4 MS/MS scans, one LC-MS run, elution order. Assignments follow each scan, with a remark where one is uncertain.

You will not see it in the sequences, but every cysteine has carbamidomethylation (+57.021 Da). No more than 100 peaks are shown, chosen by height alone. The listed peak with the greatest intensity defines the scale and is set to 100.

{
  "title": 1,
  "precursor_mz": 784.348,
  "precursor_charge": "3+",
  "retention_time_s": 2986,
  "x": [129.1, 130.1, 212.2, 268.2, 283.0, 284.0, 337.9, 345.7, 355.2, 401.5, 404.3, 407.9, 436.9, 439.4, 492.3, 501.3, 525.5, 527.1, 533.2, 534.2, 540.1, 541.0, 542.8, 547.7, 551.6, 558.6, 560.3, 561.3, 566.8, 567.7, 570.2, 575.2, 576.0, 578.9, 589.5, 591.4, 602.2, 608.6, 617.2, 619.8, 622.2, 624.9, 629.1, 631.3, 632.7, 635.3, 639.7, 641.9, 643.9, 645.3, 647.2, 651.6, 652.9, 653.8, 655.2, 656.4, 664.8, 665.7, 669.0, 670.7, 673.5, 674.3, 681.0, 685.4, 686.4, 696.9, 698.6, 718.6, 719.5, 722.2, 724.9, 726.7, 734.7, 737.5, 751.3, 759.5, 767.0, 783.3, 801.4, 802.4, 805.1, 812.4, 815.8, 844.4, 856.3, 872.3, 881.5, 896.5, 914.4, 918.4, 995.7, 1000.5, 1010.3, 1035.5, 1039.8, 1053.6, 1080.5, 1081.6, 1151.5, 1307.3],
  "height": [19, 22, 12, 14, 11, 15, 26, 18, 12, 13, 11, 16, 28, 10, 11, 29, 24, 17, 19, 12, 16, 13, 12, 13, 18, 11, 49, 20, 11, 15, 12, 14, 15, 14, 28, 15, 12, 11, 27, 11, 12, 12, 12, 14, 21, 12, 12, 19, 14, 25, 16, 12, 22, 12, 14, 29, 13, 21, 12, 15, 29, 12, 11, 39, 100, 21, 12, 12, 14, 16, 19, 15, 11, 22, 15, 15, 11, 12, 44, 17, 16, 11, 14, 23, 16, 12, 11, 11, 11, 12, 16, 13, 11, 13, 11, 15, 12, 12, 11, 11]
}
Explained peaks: 560.3 = b5 | 801.4 = b7 | 685.4 = b13-H2O²⁺ | 656.4 = b6-NH3 | 673.5 = b6 | 501.3 = y4 | 436.9 = b8²⁺ | 561.3 = b5 13C | 129.1 = a1 or y1-H2O | 551.6 = b10²⁺ | 802.4 = b7 13C | 1053.6 = b19-H3PO4²⁺ | 1000.5 = b9 | 401.5 = b7²⁺ | 1080.5 = y9-H3PO4 | 674.3 = b6 13C | 404.3 = y3
Best match: RSNSDLQAQTASQS[+79.9663]QS[+79.9663]PEKK with an M+1 precursor, probability 0.70; else RSNSDLQAQTAS[+79.9663]QSQS[+79.9663]PEKK with an M+1 precursor, probability 0.25
Protein: Chromatin assembly factor 1 subunit A (RLF2, Q12495)

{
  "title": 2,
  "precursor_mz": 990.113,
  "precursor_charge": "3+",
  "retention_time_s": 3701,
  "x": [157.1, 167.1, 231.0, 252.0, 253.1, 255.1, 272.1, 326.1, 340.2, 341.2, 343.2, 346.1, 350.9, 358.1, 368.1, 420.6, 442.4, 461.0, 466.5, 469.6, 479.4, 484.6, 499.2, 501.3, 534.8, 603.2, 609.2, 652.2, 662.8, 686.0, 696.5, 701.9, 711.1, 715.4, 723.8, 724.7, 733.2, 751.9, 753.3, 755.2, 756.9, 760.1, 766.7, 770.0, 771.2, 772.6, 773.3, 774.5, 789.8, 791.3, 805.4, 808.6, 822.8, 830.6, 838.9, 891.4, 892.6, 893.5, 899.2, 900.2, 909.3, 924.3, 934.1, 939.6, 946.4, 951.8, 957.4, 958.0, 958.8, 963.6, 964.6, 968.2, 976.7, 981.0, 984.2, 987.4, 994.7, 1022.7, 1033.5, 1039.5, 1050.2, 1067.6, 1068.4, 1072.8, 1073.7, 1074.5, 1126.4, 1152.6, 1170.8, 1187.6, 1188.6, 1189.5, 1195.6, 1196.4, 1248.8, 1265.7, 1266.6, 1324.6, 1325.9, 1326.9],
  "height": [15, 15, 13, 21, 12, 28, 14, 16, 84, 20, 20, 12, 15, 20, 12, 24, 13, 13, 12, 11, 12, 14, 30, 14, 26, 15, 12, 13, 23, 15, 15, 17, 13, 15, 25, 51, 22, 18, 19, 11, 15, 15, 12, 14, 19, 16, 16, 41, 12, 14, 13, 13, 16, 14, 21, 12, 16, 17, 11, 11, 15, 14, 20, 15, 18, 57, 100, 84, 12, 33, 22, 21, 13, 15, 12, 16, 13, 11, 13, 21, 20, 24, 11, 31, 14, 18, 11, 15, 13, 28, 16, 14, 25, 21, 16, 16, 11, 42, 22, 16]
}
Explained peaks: 957.4 = parent-H3PO4³⁺ | 340.2 = b4-H2O | 951.8 = y17²⁺ | 1324.6 = y12 | 1072.8 = y10 | 499.2 = y5 | 1187.6 = y11 | 1195.6 = b12-H3PO4 | 723.8 = b14-H3PO4²⁺ | 358.1 = b4 | 343.2 = y3 | 1188.6 = y11 13C | 773.3 = b15-H3PO4²⁺ or b14²⁺ | 939.6 = b17-H2O²⁺ or y9-H2O | 1073.7 = y10 13C | 272.1 = y2 | 442.4 = y4
Best match: RGGSPSNDS[+79.9663]QVQHNVHDDQCAVGVAPR with an M+1 precursor, probability 0.85; else RGGS[+79.9663]PSNDSQVQHNVHDDQCAVGVAPR with an M+1 precursor, probability 0.10; else RGGSPS[+79.9663]NDSQVQHNVHDDQCAVGVAPR with an M+1 precursor, probability 0.05
Elemental formula: C115H184N43O46PS
Bonds covered: 9 of 26
Protein: Transcriptional regulatory protein UME6 (UME6, P39001)

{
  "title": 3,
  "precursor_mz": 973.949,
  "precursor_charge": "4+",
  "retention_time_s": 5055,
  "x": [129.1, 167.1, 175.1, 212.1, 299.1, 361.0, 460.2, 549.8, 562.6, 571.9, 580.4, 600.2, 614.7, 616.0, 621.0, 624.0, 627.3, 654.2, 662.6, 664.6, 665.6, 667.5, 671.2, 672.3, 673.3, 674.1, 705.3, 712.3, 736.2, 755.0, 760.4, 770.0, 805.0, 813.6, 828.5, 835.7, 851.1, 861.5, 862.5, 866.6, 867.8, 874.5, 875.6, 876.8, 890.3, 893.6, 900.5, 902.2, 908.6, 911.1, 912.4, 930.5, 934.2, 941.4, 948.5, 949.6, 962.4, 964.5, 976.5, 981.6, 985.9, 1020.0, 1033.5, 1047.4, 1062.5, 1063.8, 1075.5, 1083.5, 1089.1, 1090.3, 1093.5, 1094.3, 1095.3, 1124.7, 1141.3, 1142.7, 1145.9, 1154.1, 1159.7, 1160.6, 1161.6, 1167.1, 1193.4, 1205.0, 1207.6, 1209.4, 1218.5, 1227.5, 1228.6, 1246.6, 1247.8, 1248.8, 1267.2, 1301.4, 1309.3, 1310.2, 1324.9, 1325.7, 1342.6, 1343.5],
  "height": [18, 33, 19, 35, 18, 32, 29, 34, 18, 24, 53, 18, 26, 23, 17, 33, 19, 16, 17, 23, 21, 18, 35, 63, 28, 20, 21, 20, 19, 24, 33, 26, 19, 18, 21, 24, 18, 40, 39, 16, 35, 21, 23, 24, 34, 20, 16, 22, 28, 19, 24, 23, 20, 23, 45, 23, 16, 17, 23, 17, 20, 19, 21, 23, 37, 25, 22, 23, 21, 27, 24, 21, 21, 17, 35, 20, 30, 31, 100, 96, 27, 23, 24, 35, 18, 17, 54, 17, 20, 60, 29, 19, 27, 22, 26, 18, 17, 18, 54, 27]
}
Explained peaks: 1159.7 = y11 | 1246.6 = y12 | 1342.6 = b11 | 580.4 = y11²⁺ | 948.5 = y9 | 861.5 = y8 | 1062.5 = y10 | 890.3 = b7 | 549.8 = b9²⁺ | 760.4 = y7 | 624.0 = y12²⁺ | 361.0 = y3 | 1247.8 = y12 13C | 460.2 = y4 | 1343.5 = b11 13C | 770.0 = b13²⁺ | 930.5 = y9-H2O | 949.6 = y9 13C | 1089.1 = b20-H3PO4²⁺ | 1228.6 = y12-H2O | 175.1 = y1 | 1227.5 = b10 | 1209.4 = b10-H2O | 981.6 = y19²⁺
Best match: ESLCREDAHEDPVS[+79.9663]PKAGSEEEISPNSTSNVVVSR with an M+1 precursor, probability 0.80; else ESLCREDAHEDPVSPKAGSEEEIS[+79.9663]PNSTSNVVVSR with an M+1 precursor, probability 0.10; else ESLCREDAHEDPVSPKAGS[+79.9663]EEEISPNSTSNVVVSR with an M+1 precursor, probability 0.05
Protein: Autophagy-related protein 19 (ATG19, P35193)

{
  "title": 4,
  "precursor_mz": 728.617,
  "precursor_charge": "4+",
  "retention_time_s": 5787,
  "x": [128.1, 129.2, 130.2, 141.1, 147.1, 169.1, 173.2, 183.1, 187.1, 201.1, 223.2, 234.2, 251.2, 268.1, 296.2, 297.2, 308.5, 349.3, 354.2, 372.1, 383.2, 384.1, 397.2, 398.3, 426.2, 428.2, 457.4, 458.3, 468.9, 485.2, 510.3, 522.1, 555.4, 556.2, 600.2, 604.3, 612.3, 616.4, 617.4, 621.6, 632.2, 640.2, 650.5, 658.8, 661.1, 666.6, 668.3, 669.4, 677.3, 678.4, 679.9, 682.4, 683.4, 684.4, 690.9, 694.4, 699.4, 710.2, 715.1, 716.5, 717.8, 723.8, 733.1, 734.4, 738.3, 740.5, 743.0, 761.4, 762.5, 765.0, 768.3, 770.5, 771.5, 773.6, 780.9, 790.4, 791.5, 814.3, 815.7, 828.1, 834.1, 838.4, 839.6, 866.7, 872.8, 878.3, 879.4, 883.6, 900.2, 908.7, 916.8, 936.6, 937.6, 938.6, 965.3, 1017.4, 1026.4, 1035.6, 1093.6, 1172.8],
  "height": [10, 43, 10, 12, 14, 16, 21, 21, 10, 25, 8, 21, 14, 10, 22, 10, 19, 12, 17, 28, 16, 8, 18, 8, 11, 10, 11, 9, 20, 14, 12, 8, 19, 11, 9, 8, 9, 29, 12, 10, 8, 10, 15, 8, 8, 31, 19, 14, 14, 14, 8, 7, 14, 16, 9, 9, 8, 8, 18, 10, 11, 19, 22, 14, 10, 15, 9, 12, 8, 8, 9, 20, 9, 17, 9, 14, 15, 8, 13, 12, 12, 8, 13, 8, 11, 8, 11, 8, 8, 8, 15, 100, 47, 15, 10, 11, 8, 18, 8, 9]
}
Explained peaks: 936.6 = y8 | 937.6 = y8 13C | 129.2 = y1-H2O | 201.1 = b2 | 296.2 = b3-H2O | 173.2 = a2 | 183.1 = b2-H2O | 397.2 = y3 | 1035.6 = y9 | 740.5 = y6 | 147.1 = y1 | 839.6 = y7 | 510.3 = y4 | 1172.8 = y10 | 838.4 = y15²⁺ | 710.2 = b13-H2O²⁺ | 866.7 = y23³⁺
Best match: VTIPAKEEISS[+79.9663]SDDDAHVPVTEIHLK with an M+1 precursor, probability 0.50; else VTIPAKEEISSS[+79.9663]DDDAHVPVTEIHLK with an M+1 precursor, probability 0.30; else VTIPAKEEIS[+79.9663]SSDDDAHVPVTEIHLK with an M+1 precursor, probability 0.20
Protein: CTP-dependent diacylglycerol kinase 1 (DGK1, Q12382)

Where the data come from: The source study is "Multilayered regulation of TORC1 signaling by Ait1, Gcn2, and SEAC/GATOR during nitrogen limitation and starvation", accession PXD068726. Species sampled: Saccharomyces cerevisiae. Digestion of the proteins employed trypsin. MS used: Orbitrap Fusion Lumos. Fragment m/z values are accurate only to about 0.5.